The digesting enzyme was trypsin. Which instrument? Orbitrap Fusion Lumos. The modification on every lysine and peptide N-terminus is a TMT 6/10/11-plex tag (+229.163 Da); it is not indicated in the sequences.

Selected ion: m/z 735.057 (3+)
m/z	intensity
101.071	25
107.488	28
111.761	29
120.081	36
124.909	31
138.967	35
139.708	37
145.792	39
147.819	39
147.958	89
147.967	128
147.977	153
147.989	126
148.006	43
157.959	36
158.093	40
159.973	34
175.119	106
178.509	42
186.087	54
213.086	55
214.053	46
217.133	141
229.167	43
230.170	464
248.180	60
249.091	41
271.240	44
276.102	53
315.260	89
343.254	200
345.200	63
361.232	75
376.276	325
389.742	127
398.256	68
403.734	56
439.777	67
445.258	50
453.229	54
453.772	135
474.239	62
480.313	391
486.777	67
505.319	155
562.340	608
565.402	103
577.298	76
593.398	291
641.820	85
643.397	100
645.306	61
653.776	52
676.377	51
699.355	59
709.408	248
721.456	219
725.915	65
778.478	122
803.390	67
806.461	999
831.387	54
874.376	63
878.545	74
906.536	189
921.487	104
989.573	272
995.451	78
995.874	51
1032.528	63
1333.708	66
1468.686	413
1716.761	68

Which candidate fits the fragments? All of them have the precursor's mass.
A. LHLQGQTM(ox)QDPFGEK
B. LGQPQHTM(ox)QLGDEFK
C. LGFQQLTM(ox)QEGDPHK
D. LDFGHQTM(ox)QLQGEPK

Candidate A. Count of matched b and y ions: 17 for A, 2 for B, 2 for C and 2 for D.

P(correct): 99%
Annotated peaks: imm. Q at 101.07 | imm. F at 120.08 | internal QG-CO at 158.09 | internal QG at 186.09 | internal DP at 213.09 | whole tag at 230.17 | internal TM(ox) at 249.09 | internal M(ox)Q at 276.10 | a1+ at 315.26 | b1+ at 343.25 | b4++ at 361.23 | y1+ at 376.28 | b5++ at 389.74 | y5++ at 403.73 | b6-NH3++ at 445.26 | b6++ at 453.77 | b2+ at 480.31 | y2+ at 505.32 | y3+ at 562.34 | a3+ at 565.40 | b3+ at 593.40 | b10++ at 699.36 | y4+ at 709.41 | b4+ at 721.46 | b5+ at 778.48 | y5+ at 806.46 | a6+ at 878.55 | b6+ at 906.54 | y6+ at 921.49 | b7-H2O+ at 989.57 | y7-NH3+ at 1032.53 | b10-CH4SO+ at 1333.71